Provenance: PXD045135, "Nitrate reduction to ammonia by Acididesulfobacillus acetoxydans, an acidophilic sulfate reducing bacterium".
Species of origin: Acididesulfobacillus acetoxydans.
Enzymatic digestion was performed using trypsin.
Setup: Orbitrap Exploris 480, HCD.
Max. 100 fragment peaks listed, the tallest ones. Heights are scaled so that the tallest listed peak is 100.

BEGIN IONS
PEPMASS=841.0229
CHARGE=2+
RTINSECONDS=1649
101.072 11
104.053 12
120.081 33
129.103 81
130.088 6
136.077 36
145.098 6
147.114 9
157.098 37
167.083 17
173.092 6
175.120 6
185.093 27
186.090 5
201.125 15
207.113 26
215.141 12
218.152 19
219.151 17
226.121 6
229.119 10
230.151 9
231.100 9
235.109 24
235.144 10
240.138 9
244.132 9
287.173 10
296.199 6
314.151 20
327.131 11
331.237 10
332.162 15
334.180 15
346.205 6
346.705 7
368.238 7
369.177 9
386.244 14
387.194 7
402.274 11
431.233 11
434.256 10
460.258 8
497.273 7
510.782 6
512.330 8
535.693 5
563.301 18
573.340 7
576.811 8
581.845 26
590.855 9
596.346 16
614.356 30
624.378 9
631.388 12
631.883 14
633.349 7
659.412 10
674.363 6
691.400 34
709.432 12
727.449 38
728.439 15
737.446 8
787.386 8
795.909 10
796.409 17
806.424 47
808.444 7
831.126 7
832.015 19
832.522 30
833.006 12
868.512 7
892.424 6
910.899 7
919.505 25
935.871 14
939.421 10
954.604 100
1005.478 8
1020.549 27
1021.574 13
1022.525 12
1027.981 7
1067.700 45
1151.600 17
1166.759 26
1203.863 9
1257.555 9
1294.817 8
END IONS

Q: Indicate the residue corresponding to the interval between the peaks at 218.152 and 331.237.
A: Between the peaks lies a gap of 113.085, matching leucine or isoleucine (L/I), for which the residue mass is 113.084.

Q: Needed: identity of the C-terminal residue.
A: Lysine, written K.

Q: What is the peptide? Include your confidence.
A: EVGTKVIPVVASVALAK [near certain, 99%]

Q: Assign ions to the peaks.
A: 129.103 = y1-18 | 130.088 = y1-17 | 147.114 = y1 | 201.125 = a2 | 218.152 = y2 | 229.119 = b2 | 287.173 = internal-GTK | 296.199 = internal-PVV | 331.237 = y3 | 369.177 = b4-18 | 386.244 = internal-VGTK | 387.194 = b4 | 402.274 = y4 | 497.273 = b5-18 | 581.845 = b12-18^2+ | 590.855 = b12^2+ | 596.346 = b6-18 | 614.356 = b6 | 631.388 = b13-18^2+ | 631.883 = b13-17^2+ | 659.412 = y7 | 709.432 = b7-18 | 727.449 = b7 | 832.015 = parent-18^2+ | 832.522 = parent-17^2+ | 954.604 = y10 | 1067.700 = y11 | 1166.759 = y12

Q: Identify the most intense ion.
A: The ion at m/z 954.604 is y10, corresponding to the last 10 residues (PVVASVALAK), charge 1+.

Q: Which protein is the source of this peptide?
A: Probable nitronate monooxygenase (DEACI_0862, A0A8S0W9N1), residues 117 to 133.

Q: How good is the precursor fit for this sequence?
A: Referenced to the computed m/z of 841.0166, the error is +7.5 ppm.

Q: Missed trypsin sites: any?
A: 1 altogether: after K5.